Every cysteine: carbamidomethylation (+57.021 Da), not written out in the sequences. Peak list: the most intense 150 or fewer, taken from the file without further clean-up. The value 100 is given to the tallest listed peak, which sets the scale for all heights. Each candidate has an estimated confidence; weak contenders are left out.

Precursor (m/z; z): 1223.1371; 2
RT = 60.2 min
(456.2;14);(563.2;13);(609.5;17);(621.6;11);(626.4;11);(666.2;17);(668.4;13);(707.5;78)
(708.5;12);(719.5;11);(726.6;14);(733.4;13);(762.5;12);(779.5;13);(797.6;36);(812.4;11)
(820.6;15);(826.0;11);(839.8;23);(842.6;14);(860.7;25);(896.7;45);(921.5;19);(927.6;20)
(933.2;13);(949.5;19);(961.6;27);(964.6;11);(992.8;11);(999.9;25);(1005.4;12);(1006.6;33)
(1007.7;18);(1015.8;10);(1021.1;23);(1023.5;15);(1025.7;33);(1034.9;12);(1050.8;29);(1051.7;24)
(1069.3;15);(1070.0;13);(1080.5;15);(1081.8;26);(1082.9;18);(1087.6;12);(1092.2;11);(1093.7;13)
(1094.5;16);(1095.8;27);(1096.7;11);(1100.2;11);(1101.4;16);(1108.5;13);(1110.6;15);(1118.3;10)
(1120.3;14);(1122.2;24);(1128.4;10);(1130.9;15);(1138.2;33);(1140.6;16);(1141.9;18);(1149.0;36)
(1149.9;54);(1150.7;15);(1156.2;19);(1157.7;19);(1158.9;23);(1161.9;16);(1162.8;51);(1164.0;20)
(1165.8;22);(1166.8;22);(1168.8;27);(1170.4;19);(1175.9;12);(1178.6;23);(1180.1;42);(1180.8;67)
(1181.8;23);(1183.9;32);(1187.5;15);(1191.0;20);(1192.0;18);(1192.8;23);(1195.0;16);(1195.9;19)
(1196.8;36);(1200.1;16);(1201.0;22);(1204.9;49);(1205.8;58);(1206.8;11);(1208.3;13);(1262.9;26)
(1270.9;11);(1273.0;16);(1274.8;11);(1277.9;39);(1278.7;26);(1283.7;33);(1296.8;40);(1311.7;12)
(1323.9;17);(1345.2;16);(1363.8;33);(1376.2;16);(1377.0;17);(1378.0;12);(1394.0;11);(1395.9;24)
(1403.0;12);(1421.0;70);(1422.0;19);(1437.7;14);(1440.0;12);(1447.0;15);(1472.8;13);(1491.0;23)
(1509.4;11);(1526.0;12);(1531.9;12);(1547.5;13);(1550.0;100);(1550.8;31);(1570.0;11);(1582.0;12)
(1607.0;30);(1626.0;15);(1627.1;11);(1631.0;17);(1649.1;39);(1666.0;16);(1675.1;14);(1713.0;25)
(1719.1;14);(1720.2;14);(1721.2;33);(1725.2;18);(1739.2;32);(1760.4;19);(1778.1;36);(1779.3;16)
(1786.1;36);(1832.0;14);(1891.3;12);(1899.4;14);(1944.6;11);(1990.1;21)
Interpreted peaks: b6 668.4 | y6 707.5 | y6+i 708.5 | b7-H2O 779.5 | b7 797.6 | y7 820.6 | b8 896.7 | y8 921.5 | b9 1025.7 | y9 1050.8 | y9+i 1051.7 | y10 1149.9 | y10+i 1150.7 | b11-H2O 1165.8 | y11 1262.9 | b12 1296.8 | y12 1363.8 | b13 1395.9 | y13 1421.0 | y13+i 1422.0 | y14-H2O 1531.9 | y14 1550.0 | b15 1626.0 | b15+i 1627.1 | y15-H2O 1631.0 | y15 1649.1 | b16 1739.2 | y16 1778.1 | y16+i 1779.3 | y18 1990.1
Rank 1: [Delta:H(2)C(2)]-AKDDVIEVEGTIVETLPNAMFK (prob. 75%); something else (prob. 25%)

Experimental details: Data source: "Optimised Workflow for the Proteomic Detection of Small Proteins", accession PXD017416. Sample from Bacillus subtilis subsp. subtilis str. 168. Conditions of this sample: strain: 168 trp+; material: cells (intracellular proteins); extract: Lys-C digest; method: LTQ Orbitrap Elite, CID. Frag. method: CID. Expect fragment mass errors of up to 0.5 m/z.